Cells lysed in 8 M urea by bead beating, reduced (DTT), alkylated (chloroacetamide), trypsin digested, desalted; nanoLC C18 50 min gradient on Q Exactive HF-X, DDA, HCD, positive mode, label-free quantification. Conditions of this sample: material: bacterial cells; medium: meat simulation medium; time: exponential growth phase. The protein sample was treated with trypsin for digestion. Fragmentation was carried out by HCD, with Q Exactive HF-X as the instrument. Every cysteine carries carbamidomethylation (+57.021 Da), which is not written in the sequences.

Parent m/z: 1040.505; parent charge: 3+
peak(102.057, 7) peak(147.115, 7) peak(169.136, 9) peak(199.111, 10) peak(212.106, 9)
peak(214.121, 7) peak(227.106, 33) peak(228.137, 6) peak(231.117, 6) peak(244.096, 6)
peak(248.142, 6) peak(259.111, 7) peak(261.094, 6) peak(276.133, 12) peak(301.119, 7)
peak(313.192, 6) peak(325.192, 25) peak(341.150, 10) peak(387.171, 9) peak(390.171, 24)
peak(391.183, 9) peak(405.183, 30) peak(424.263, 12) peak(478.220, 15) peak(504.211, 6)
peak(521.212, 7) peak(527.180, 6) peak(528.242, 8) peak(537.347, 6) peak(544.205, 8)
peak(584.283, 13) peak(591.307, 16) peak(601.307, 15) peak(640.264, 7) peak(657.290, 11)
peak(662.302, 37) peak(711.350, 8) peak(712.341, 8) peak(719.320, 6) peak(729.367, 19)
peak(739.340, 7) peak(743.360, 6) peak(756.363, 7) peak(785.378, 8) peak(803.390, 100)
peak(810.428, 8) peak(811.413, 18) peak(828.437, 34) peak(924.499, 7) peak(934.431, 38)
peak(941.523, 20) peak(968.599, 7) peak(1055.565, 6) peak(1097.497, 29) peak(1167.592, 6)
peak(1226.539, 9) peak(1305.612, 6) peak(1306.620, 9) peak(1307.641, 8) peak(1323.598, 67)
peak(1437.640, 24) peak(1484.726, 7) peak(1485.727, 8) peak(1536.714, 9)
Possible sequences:
#1 QFEPVQVLNENGEVVNPEYMPDLSDEK (confidence 0.99)
PTMs: none; Monoisotopic mass: 3118.4441 Da; Explained intensity: 85%; Protein: Pyruvate dehydrogenase E1 component subunit alpha (pdhA, A0A1D2LH44); Location: 22-48
Peak identities:
- 147.115: y1 +K
- 478.220: y4 +SDE
- 591.307: y5 +L
- 803.390: y7 +PD
- 934.431: y8 +M
- 1097.497: y9 +Y
- 1226.539: y10 +E
- 1323.598: y11 +P
- 662.302: y11 2+
- 1437.640: y12 +N
- 719.320: y12 2+
- 1536.714: y13 +V
- 405.183: b3 +QFE
- 601.307: b5 +PV
- 729.367: b6 +Q
- 828.437: b7 +V
- 941.523: b8 +L
- 1055.565: b9 +N
- 1484.726: b13
- 785.378: y7-H2O
- 259.111: b2-NH3
- 387.171: b3-H2O
- 584.283: b5-NH3
- 711.350: b6-H2O
- 712.341: b6-NH3
- 810.428: b7-H2O
- 811.413: b7-NH3
- 924.499: b8-NH3
- 1167.592: b10-NH3
- 248.142: a2
- 199.111: internal EP-CO
- 212.106: internal NP
- 214.121: internal VN
- 227.106: internal EP
- 228.137: internal VQ
- 244.096: internal NE
- 301.119: internal ENG
- 313.192: internal VVN
- 325.192: internal PVQ
- 341.150: internal NPE
- 390.171: internal PEY
- 424.263: internal PVQV
- 521.212: internal PEYM
- 537.347: internal PVQVL
- 102.057: Imm-E
- 1485.727: b13 iso1